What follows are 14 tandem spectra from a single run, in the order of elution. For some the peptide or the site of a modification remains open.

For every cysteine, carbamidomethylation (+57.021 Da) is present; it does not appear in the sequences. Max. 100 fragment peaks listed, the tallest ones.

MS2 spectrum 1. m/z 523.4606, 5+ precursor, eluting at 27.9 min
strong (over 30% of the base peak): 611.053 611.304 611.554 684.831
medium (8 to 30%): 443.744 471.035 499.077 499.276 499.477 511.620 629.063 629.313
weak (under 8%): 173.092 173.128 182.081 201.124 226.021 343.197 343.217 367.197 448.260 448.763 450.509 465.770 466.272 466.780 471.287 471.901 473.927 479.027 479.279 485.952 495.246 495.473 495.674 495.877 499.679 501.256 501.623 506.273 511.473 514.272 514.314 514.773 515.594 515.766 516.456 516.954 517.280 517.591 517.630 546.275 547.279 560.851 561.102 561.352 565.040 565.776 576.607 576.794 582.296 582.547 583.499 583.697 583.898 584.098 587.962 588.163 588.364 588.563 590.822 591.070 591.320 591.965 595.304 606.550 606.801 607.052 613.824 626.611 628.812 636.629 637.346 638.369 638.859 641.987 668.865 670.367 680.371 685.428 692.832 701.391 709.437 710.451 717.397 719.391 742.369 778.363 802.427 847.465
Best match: not identified

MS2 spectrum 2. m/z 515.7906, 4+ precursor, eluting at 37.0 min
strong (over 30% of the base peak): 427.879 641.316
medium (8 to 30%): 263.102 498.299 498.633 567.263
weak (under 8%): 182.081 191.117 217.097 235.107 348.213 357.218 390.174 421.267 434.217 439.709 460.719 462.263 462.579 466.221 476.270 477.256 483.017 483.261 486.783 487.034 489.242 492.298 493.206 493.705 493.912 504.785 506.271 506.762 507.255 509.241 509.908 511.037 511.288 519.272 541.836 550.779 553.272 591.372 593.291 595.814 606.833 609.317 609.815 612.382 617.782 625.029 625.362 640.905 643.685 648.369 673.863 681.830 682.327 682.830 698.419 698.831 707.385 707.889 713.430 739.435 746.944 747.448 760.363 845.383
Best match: DASRHPDVVAGIKTPRQVL picked at isotope +1
Posterior probability: 99%
PTMs: none
Matched peaks:
  348.21 y_6-H2O(2+)
  357.22 y_6(2+)
  390.17 b_7(2+)
  421.27 y_7(2+)
  439.71 b_8(2+)
  483.26 b_14(3+)
  486.78 y_18(4+)
  487.03 y_18(4+) 13C
  489.24 b_9(2+)
  498.30 y_14(3+)
  498.63 y_14(3+) 13C
  511.04 p-H2O(4+)
  511.29 p-NH3(4+)
  541.84 y_10(2+)
  553.27 b_11(2+)
  567.26 b_5
  591.37 y_11(2+)
  609.82 b_12(2+)
  612.38 y_5
  625.03 y_17(3+)
  625.36 y_17(3+) 13C
  640.91 y_12(2+)
  673.86 b_13(2+)
  698.42 y_13(2+)
  713.43 y_6
  746.94 y_14(2+)
  747.45 y_14(2+) 13C

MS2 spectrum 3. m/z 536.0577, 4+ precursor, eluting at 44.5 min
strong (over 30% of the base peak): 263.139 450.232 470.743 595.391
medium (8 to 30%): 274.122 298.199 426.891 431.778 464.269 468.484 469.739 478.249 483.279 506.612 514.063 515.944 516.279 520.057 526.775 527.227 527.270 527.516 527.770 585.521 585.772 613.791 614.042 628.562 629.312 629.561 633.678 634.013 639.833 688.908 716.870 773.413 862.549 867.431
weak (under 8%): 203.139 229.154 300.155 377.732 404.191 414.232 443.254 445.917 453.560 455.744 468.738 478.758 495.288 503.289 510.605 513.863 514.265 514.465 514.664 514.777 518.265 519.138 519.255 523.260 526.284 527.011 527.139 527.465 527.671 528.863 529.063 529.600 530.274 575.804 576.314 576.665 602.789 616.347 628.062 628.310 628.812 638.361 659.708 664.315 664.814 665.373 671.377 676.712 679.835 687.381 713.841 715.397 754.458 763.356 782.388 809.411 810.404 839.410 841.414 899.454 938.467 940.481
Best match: LKGDLNKM[Oxidation]PHQPGIPRLPL picked at isotope +1
Posterior probability: 85%
PTMs: oxidation on M8
Matched peaks:
  229.15 y_2
  298.20 y_5(2+)
  414.23 b_4
  426.89 b_11(3+)
  431.78 y_8(2+)
  450.23 b_8-NH3(2+)
  478.25 b_13(3+)
  515.94 b_14(3+)
  516.28 b_14(3+) 13C
  575.80 b_10(2+)
  595.39 y_5
  633.68 y_17(3+)
  634.01 y_17(3+) 13C
  639.83 b_11(2+)
  716.87 b_13(2+)
  773.41 b_14(2+)
  862.55 y_8

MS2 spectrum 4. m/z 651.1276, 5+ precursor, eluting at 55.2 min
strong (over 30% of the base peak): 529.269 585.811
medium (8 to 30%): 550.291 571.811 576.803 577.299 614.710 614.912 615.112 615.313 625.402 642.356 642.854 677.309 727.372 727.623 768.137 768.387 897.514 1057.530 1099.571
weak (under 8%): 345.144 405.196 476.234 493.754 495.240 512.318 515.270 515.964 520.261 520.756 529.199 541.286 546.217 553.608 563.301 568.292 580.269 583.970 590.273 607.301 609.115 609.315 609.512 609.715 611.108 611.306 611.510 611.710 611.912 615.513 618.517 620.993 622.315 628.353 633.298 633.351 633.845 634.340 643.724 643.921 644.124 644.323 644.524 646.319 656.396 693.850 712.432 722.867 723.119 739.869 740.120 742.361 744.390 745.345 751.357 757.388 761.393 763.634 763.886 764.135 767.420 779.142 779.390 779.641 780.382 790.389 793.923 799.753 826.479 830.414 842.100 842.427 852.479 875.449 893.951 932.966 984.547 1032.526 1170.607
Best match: HSTKSGEETTSLKDYVTRMKEGQKAIYY picked at isotope +1
Posterior probability: 90%
PTMs: none
Matched peaks:
  345.14 y_2
  529.27 y_4
  541.29 y_9-H2O(2+)
  550.29 y_9(2+)
  583.97 y_14(3+)
  607.30 y_10-NH3(2+)
  622.32 y_15(3+)
  693.85 b_13(2+)
  742.36 b_14-H2O(2+)
  744.39 y_12(2+)
  751.36 b_14(2+)
  768.39 y_6-NH3
  793.92 y_13(2+)
  842.10 y_21(3+)
  842.43 y_7
  875.45 y_14(2+)
  932.97 b_17(2+)
  1099.57 y_9

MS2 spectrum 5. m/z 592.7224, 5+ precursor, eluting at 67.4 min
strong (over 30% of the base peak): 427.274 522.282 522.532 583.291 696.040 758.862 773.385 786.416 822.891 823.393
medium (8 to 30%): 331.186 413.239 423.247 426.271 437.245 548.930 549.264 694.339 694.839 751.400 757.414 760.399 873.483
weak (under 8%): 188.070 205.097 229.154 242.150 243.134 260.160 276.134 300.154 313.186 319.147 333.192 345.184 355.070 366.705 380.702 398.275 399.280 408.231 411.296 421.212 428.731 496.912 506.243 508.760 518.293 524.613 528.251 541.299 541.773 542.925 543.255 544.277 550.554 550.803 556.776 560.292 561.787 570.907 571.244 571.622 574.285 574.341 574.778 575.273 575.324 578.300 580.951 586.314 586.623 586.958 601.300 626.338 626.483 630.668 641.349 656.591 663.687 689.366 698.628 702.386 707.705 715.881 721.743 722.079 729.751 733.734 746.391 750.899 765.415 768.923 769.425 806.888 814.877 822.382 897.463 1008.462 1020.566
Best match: FGKNEIAIPVYGSIAEATRKHPKADVF picked at isotope +1
Posterior probability: 80%
Matched peaks:
  205.10 b_2
  333.19 b_3
  345.18 b_6(2+)
  380.70 b_7(2+)
  428.73 b_8-NH3(2+)
  437.25 b_8(2+)
  630.67 y_17(3+)
  663.69 y_18(3+)
  689.37 b_6
  696.04 y_19(3+)
  733.73 y_20(3+)
  757.41 y_21(3+)
  760.40 b_7
  873.48 b_8

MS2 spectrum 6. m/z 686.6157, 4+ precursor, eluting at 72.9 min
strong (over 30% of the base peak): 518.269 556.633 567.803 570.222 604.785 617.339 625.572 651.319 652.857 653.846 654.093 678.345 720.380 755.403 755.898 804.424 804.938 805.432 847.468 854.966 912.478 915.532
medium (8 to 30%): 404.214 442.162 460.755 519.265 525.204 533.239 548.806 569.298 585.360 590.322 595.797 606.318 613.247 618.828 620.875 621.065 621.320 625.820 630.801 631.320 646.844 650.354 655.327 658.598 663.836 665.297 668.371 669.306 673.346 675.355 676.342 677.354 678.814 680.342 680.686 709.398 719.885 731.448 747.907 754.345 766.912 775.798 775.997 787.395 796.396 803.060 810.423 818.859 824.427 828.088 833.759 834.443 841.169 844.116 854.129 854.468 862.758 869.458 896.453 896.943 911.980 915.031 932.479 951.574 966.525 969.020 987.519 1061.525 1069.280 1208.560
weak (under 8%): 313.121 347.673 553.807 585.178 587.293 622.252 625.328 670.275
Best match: HGRQNTLLDVVAIN[Deamidated]DSGGVKQASHLL
Posterior probability: 99%
PTMs: deamidation on N14
Mass error: -2.8 ppm
Matched peaks:
  347.67 b_6(2+)
  404.21 b_7(2+)
  460.76 b_8(2+)
  518.27 b_9(2+)
  548.81 y_11(2+)
  567.80 b_10(2+)
  606.32 y_12(2+)
  617.34 b_11(2+)
  650.35 y_6-H2O
  652.86 b_12(2+)
  655.33 y_13-NH3(2+)
  663.84 y_13(2+)
  668.37 y_6
  709.40 b_13(2+)
  720.38 y_14(2+)
  755.90 y_15(2+)
  766.91 b_14(2+)
  805.43 y_16(2+)
  824.43 b_15(2+)
  833.76 b_24(3+)
  854.97 y_17(2+)
  869.46 y_25(3+)
  896.45 b_17(2+)
  912.48 y_18(2+)
  969.02 y_19(2+)

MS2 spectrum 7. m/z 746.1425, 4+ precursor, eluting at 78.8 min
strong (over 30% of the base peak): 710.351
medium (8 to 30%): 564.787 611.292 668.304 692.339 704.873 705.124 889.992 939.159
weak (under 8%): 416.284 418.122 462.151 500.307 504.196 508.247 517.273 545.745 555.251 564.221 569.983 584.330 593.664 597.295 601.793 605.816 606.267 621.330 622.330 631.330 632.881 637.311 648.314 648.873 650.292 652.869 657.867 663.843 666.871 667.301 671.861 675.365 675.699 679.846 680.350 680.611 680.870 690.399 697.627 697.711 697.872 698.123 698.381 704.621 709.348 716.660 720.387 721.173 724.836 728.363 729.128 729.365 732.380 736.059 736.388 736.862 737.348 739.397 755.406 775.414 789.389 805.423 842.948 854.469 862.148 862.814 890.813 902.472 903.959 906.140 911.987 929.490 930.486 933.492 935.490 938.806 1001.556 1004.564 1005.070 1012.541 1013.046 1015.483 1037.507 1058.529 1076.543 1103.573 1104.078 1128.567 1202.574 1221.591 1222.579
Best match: RDPSKVDARLVDEILAPSQDPGAREVF picked at isotope +1
Posterior probability: 45%
Matched peaks:
  569.98 b_15(3+)
  593.66 b_16(3+)
  601.79 y_11(2+)
  621.33 y_5
  622.33 y_5 13C
  637.31 y_12(2+)
  697.71 b_19(3+)
  732.38 b_13-H2O(2+)
  736.06 b_20(3+)
  736.39 b_20(3+) 13C
  775.41 y_7
  854.47 b_15(2+)
  889.99 b_16(2+)
  906.14 b_25(3+)
  939.16 b_26(3+)
  1103.57 b_20(2+)
  1104.08 b_20(2+) 13C
  1202.57 y_11

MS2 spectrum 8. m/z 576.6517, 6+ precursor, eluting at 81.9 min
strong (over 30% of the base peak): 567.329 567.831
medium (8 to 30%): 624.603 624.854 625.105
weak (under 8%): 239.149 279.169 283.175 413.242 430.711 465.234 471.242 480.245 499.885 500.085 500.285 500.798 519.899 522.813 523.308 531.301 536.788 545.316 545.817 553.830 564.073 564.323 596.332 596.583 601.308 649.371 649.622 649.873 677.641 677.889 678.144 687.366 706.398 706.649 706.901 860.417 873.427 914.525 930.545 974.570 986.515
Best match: unassigned

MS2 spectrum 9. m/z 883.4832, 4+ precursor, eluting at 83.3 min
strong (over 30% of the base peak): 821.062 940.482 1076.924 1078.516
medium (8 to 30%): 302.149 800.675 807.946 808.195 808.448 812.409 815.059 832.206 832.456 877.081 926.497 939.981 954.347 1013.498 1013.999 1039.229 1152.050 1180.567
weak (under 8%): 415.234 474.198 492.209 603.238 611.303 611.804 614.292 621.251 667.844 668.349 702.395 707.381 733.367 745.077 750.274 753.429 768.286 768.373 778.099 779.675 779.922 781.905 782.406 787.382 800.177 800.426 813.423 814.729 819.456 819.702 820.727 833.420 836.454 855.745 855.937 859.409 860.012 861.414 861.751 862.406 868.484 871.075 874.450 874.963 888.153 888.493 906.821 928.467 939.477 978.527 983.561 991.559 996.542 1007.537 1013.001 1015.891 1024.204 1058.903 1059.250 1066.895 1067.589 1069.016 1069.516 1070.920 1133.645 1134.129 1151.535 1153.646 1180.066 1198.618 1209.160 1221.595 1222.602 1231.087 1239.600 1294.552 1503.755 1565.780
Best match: AADVKIVDDSHISVDGKQIKIVSSRDPLQLPW picked at isotope +1
Posterior probability: 85%
PTMs: none
Matched peaks:
  302.15 y_2
  415.23 y_3
  707.38 b_20(3+)
  745.08 b_21(3+)
  753.43 y_6
  778.10 b_22(3+)
  868.48 y_23(3+)
  888.15 b_25(3+)
  888.49 b_25(3+) 13C
  906.82 y_24(3+)
  926.50 b_26(3+)
  939.98 b_18(2+)
  940.48 b_18(2+) 13C
  1007.54 y_8-NH3
  1015.89 y_27(3+)
  1039.23 b_29(3+)
  1076.92 b_30(3+)
  1198.62 y_10
  1565.78 b_15

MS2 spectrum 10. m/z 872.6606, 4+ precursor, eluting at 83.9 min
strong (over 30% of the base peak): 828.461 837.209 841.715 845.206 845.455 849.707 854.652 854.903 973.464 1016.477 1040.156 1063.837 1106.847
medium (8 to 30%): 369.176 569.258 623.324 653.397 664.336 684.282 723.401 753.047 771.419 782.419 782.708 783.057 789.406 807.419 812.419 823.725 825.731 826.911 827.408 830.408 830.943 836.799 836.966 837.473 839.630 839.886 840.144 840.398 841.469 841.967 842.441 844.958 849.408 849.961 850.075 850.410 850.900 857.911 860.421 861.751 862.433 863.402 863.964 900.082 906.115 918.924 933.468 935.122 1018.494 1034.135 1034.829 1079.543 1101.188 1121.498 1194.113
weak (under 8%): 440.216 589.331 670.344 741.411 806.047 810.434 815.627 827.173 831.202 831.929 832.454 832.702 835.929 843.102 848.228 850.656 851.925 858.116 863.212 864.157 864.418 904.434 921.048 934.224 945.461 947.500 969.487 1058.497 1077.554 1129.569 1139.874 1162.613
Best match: APEAAEDSVAAELEDCQRALDKVNDEASDRVL picked at isotope +1
Posterior probability: 98%
PTMs: only the fixed ones
Matched peaks:
  369.18 b_4
  440.22 b_5
  569.26 b_6
  589.33 y_5
  623.32 y_11(2+)
  684.28 b_7
  782.71 y_20(3+)
  789.41 y_7
  823.73 b_23(3+)
  825.73 y_21(3+)
  842.44 y_15-NH3(2+)
  849.41 y_22(3+)
  854.65 y_31(4+)
  854.90 y_31(4+) 13C
  900.08 b_25(3+)
  904.43 y_8
  906.12 y_24(3+)
  935.12 y_25(3+)
  973.46 y_26(3+)
  1016.48 y_27(3+)
  1034.14 b_29(3+)
  1040.16 y_28(3+)
  1063.84 y_29(3+)
  1106.85 y_30(3+)
  1121.50 b_21(2+)

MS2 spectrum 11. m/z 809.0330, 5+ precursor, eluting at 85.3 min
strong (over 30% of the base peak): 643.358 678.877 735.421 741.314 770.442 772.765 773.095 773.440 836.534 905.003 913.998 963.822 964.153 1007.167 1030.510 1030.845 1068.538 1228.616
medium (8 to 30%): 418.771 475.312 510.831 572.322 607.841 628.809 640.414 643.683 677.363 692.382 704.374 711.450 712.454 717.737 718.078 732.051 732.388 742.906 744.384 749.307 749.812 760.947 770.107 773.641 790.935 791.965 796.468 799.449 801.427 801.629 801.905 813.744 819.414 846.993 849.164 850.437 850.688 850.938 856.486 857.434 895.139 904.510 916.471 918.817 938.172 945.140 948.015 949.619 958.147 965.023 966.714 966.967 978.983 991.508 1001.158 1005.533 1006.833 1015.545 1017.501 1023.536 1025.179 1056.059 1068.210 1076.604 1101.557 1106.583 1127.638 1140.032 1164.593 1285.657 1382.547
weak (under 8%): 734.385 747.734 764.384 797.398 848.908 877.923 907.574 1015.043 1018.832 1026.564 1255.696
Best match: VTRGLIPVLAEGSARATDSDTTDEILAAAIEHAKRARY picked at isotope +3
Posterior probability: 99%
PTMs: none
Matched peaks:
  418.77 b_8(2+)
  475.31 b_9(2+)
  510.83 b_10(2+)
  572.32 y_9(2+)
  607.84 y_10(2+)
  640.41 b_6
  643.36 y_11(2+)
  678.88 y_12(2+)
  704.37 b_21(3+)
  735.42 y_13(2+)
  744.38 y_20(3+)
  760.95 b_15(2+)
  791.97 y_14(2+)
  796.47 b_16(2+)
  819.41 b_24(3+)
  836.53 b_8
  846.99 b_17(2+)
  856.49 y_15(2+)
  904.51 b_18(2+)
  914.00 y_16(2+)
  948.02 b_19(2+)
  949.62 b_9
  963.82 y_27(3+)
  964.15 y_27(3+) 13C
  1005.53 b_20(2+)
  1006.83 y_28(3+)
  1007.17 y_28(3+) 13C
  1015.04 y_18(2+)
  1015.55 y_18(2+) 13C
  1030.51 y_29(3+)
  1030.85 y_29(3+) 13C
  1056.06 b_21(2+)
  1068.21 y_30(3+)
  1068.54 y_30(3+) 13C
  1106.58 b_22(2+)
  1228.62 b_24(2+)

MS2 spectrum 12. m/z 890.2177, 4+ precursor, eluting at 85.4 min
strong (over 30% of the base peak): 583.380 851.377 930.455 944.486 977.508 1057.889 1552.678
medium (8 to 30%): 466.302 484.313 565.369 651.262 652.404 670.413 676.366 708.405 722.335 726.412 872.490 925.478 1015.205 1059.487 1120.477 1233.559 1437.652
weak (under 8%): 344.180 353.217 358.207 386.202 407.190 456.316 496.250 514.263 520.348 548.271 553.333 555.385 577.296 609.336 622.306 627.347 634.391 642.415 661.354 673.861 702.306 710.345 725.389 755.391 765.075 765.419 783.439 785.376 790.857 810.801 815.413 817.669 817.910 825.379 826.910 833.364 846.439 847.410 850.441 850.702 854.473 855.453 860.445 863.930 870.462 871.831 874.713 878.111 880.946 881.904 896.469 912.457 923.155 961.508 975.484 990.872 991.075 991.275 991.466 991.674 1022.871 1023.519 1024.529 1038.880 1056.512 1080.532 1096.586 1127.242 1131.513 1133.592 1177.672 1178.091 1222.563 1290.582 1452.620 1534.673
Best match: SAGGIGALVGSPADLTLIRM[Oxidation]QADATLPVEQRRNY picked at isotope +1
Posterior probability: 90%
PTMs: oxidation on M20
Matched peaks:
  358.21 a_5
  386.20 b_5
  496.25 b_7-H2O
  514.26 b_7
  609.34 b_8-H2O
  627.35 b_8
  673.86 y_11(2+)
  708.41 b_9-H2O
  726.41 b_9
  765.42 b_10-H2O
  783.44 b_10
  847.41 y_6-H2O
  870.46 b_11
  896.47 y_23(3+)
  925.48 y_24(3+)
  944.49 y_25(3+)
  977.51 y_26(3+)
  1015.21 y_27(3+)
  1038.88 y_28(3+)
  1057.89 y_29(3+)
  1133.59 y_32(3+)

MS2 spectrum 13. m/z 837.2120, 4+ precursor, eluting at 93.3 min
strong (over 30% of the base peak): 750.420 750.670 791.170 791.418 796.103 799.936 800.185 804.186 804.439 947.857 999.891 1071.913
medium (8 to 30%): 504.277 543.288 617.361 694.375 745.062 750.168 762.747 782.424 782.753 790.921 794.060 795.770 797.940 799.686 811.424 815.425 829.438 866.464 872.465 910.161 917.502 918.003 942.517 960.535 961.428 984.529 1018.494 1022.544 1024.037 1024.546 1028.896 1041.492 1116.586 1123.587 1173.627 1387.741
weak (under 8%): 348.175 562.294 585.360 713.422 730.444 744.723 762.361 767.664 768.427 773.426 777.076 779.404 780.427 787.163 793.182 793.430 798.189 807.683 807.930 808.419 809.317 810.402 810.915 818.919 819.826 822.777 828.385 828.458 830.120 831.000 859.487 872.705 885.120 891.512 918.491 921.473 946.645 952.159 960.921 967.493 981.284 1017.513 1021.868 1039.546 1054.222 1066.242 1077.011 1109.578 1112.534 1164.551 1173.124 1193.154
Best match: NNIATRIPPTATQGRELPLNQVTELLRSEL picked at isotope +1
Posterior probability: 85%
PTMs: none
Matched peaks:
  348.18 y_3
  504.28 y_4
  617.36 y_5
  713.42 y_6-NH3
  730.44 y_6
  762.75 b_21(3+)
  795.77 b_22(3+)
  796.10 b_22(3+) 13C
  859.49 y_7
  872.47 b_24(3+)
  910.16 b_25(3+)
  917.50 b_17(2+)
  918.00 b_17(2+) 13C
  942.52 y_8-H2O
  947.86 b_26(3+)
  960.54 y_8
  999.89 b_27(3+)
  1028.90 b_28(3+)
  1071.91 b_29(3+)
  1193.15 b_22(2+)

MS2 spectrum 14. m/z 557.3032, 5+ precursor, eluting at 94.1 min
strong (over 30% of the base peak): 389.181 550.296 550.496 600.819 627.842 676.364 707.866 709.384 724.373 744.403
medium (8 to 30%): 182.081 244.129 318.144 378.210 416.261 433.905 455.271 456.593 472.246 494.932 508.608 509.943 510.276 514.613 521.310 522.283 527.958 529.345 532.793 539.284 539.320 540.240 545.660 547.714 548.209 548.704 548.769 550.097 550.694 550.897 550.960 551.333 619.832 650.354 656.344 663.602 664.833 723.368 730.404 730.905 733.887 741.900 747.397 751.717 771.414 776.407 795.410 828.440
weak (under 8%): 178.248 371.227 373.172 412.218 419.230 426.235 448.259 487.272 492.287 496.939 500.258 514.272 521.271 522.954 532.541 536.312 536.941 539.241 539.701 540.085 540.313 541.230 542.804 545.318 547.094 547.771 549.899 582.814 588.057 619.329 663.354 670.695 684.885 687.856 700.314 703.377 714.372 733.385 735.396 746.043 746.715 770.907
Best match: RGLQSNVEKLELDVGRAEEEIRQL picked at isotope +1
Posterior probability: 90%
PTMs: none
Matched peaks:
  371.23 EKL internal
  378.21 b_7(2+)
  416.26 y_3
  433.91 y_11(3+)
  455.27 b_4
  456.59 b_12(3+)
  472.25 y_12(3+)
  494.93 b_13(3+)
  509.94 y_13(3+)
  510.28 y_13(3+) 13C
  527.96 b_14(3+)
  529.35 y_4
  600.82 y_10(2+)
  619.33 b_11-NH3(2+)
  619.83 b_11-NH3(2+) 13C
  627.84 b_11(2+)
  650.35 y_11(2+)
  656.34 b_6
  676.36 y_17(3+)
  707.87 y_12(2+)
  709.38 y_18(3+)
  733.39 b_13-NH3(2+)
  733.89 b_13-NH3(2+) 13C
  741.90 b_13(2+)
  747.40 y_19(3+)
  751.72 b_20(3+)
  776.41 y_20(3+)

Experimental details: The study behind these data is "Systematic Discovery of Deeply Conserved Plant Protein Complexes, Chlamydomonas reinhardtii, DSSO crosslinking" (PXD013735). organism=Chlamydomonas reinhardtii. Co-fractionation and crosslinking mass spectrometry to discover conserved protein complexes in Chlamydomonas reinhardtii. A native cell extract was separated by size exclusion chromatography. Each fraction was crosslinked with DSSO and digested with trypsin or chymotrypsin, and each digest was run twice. Conditions of this sample: run type: fraction series; strain: UTEX 90; material: whole-cell native extract; treatment: DSSO crosslinking (0.5 mM, 1 hour); extract: size exclusion chromatography fraction of native extract; fraction: SEC fraction 19. Proteins were subjected to digestion with chymotrypsin. The measurements used Orbitrap Fusion Lumos as the mass spectrometer and CID for fragmentation.